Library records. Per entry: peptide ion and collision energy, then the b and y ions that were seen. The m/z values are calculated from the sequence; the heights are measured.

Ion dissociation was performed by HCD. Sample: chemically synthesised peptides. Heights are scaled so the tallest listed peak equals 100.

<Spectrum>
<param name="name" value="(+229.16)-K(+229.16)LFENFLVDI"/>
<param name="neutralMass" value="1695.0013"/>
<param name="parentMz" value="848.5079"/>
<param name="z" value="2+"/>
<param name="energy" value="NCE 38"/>
<mass_to_charge>132.102 247.129 545.837 587.428 619.371 675.913 700.512 725.447 782.961 847.581 976.623 1090.666 1237.734 1350.819</mass_to_charge>
<height>1 5 88 5 100 49 3 10 19 3 4 11 7 3</height>
<assignment>"y1" "y2" "b5++" "b1" "b6++" "b7++" "b2" "b8++" "b9++" "b3" "b4" "b5" "b6" "b7"</assignment>
</Spectrum>

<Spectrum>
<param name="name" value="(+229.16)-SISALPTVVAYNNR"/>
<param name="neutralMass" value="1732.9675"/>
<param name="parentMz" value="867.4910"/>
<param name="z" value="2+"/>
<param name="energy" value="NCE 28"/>
<mass_to_charge>175.119 289.162 317.202 403.205 430.286 517.318 566.268 588.355 637.305 701.440 736.374 835.442 899.540 936.490 998.608 1033.542 1097.677 1146.627 1168.714 1217.664 1304.696 1331.777 1417.780</mass_to_charge>
<height>11 4 29 3 32 23 4 49 11 93 9 4 6 3 10 100 10 20 7 11 28 4 13</height>
<assignment>"y1" "y2" "b1" "y3" "b2" "b3" "y4" "b4" "y5" "b5" "y6" "y7" "b7" "y8" "b8" "y9" "b9" "y10" "b10" "y11" "y12" "b11" "y13"</assignment>
</Spectrum>

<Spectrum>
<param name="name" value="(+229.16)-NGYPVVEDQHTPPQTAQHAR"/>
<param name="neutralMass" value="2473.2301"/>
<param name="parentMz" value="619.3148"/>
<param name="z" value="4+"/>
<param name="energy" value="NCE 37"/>
<mass_to_charge>175.119 246.156 344.213 383.215 401.235 406.212 454.738 503.265 511.274 564.298 582.311 683.358 684.841 735.365 760.419 811.417 857.916 896.447 908.470 988.530 1005.522 1103.557 1106.570 1231.616</mass_to_charge>
<height>9 7 3 12 31 4 10 24 15 100 15 24 4 9 31 4 4 3 11 5 39 5 7 4</height>
<assignment>"y1" "y2" "b1" "y3" "b2" "y7++" "y8++" "y9++" "y4" "b3" "y5" "y6" "b10++" "b11++" "b5" "y7" "y15++" "b14++" "y8" "b7" "y9" "b8" "y10" "b9"</assignment>
</Spectrum>